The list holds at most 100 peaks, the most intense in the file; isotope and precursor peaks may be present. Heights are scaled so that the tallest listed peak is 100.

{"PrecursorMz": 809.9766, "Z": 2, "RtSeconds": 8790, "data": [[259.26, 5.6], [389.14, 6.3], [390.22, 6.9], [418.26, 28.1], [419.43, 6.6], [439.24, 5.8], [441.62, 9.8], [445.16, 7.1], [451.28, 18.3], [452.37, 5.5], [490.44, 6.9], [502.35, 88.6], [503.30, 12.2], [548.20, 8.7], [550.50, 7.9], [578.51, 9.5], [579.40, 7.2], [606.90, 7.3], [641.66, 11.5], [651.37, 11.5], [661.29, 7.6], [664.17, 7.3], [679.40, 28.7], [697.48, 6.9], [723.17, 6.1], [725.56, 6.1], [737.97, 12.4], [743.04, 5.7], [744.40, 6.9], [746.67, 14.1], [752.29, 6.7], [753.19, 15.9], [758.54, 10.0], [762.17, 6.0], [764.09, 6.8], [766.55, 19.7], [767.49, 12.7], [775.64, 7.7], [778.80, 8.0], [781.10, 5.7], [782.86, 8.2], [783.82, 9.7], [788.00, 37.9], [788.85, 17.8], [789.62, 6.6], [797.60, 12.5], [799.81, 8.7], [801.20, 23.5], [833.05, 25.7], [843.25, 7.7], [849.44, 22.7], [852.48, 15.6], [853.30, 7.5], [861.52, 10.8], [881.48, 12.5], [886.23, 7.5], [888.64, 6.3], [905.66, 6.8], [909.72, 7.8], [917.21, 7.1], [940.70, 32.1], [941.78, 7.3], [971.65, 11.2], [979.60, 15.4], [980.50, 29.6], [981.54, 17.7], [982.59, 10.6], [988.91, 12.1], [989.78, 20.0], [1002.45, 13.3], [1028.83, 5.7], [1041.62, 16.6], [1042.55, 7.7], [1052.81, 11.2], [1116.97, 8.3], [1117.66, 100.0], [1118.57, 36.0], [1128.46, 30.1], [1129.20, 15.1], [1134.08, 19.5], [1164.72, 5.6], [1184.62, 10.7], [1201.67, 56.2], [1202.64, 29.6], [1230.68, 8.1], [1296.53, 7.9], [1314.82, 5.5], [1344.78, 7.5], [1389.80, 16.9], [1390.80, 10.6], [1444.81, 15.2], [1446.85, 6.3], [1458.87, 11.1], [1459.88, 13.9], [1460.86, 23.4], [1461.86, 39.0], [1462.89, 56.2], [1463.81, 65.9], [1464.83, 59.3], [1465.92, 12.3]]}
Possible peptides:
#1 [TMTpro]-LC[Carbamidomethyl]TPLLDLLTR, almost certain, 99%
Modified residues: a TMTpro tag on the N-terminus and carbamidomethylation on C2
Mass error: -3.8 ppm
Explained intensity: 34%
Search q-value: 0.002
Residues whose order the peaks leave open: P4-D7, L9-T10
Matched peaks:
389.14 → y3
418.26 → b1
419.43 → b1 isotope
502.35 → y4
503.30 → y4 isotope
550.50 → a2
651.37 → a3
661.29 → b3-H2O
679.40 → b3
801.20 → precursor-H2O++
861.52 → a5
940.70 → y8
941.78 → y8 isotope
1041.62 → y9
1042.55 → y9 isotope
1117.66 → b7
1118.57 → b7 isotope
1184.62 → y10-NH3
1201.67 → y10
1202.64 → y10 isotope
1230.68 → b8
1444.81 → b10

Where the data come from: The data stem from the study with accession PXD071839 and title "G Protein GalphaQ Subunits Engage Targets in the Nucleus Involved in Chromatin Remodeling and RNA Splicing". In terms of species, the sample is from Homo sapiens. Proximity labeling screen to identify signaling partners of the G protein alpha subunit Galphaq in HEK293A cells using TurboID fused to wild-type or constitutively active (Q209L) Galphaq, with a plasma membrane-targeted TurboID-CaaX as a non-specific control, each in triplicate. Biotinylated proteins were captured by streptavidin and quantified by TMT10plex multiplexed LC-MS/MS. enzyme=trypsin. Which instrument and fragmentation? Orbitrap Fusion and CID. The fragment scans are low resolution (about ±0.5 m/z).